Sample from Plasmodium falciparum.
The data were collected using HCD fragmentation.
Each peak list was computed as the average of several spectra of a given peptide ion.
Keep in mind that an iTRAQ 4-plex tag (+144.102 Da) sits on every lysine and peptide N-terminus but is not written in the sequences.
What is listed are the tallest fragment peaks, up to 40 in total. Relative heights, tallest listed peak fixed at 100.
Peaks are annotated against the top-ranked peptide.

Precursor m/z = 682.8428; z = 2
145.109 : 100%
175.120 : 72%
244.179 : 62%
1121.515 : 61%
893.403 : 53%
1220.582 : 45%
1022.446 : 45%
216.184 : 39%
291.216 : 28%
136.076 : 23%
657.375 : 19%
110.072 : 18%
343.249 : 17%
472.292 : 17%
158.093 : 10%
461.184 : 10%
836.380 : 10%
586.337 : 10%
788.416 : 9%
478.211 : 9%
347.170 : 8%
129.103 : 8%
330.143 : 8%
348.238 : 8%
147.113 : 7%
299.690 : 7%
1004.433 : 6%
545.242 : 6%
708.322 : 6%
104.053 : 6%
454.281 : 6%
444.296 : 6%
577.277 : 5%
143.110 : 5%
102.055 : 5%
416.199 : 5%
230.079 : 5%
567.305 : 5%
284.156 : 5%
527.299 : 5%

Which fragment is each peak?
145.109 (cleaved tag) | 175.120 (y1) | 244.179 (b1) | 1121.515 (y11) | 893.403 (y9) | 1022.446 (y10) | 216.184 (a1) | 657.375 (b6) | 343.249 (b2) | 472.292 (b3) | 158.093 (y1-NH3) | 461.184 (y4-NH3) | 836.380 (y8) | 586.337 (b5) | 788.416 (b7) | 478.211 (y4) | 347.170 (y3) | 330.143 (y3-NH3) | 1004.433 (y10-H2O) | 708.322 (y6) | 104.053 (M immonium) | 454.281 (b3-H2O) | 444.296 (a3) | 577.277 (y5) | 102.055 (E immonium)

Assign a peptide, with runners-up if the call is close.
VVEGGAMVMGDR
Probability correct: 99%
Alternative assignments: none in contention

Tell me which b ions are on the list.
b1, b2, b3, b5, b6 and b7.

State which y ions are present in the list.
y1, y3, y4, y5, y6, y8, y9, y10 and y11.